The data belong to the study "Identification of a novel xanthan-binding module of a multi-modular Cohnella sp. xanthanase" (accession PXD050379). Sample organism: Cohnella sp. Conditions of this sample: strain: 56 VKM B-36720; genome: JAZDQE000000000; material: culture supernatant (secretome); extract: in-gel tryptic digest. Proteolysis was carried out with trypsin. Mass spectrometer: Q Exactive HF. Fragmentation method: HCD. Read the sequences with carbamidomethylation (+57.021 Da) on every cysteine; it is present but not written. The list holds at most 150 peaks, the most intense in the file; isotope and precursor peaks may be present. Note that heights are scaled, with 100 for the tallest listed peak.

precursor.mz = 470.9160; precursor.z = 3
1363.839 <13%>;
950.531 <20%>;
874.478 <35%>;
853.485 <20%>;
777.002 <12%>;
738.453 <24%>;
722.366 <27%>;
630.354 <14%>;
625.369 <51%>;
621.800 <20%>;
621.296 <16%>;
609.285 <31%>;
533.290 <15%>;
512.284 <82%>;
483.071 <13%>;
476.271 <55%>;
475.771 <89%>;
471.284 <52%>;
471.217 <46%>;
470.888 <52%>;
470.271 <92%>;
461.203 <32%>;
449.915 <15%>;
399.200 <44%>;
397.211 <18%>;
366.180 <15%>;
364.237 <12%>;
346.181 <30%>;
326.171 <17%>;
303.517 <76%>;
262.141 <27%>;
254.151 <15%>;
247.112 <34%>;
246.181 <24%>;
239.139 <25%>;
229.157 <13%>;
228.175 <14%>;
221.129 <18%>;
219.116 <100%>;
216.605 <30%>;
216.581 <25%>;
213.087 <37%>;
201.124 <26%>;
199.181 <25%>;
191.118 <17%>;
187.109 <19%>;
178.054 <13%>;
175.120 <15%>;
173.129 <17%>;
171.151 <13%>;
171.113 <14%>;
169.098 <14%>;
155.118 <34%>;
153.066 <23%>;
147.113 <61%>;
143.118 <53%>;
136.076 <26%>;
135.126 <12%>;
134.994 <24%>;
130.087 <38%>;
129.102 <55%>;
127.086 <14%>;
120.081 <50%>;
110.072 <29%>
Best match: M[Oxidation]VVDPDLLLHDK [very high, 99%]
Mods: oxidation on M1
Error: +2.6 ppm
Matched intensity: 45%
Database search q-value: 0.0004
Residues whose order the peaks leave open: M1-V2
Peak annotations:
- 110.07: immonium H
- 129.10: y1-H2O
- 130.09: y1-NH3
- 147.11: y1
- 213.09: int DP
- 219.12: a2
- 247.11: b2
- 262.14: y2
- 326.17: int PDL
- 346.18: b3
- 364.24: int LLH
- 366.18: int LHD
- 397.21: b4-CH4SO
- 399.20: y3
- 461.20: b4
- 475.77: y8²⁺
- 476.27: y8²⁺ iso1
- 512.28: y4
- 533.29: y9²⁺
- 625.37: y5
- 738.45: y6
- 853.49: y7
- 950.53: y8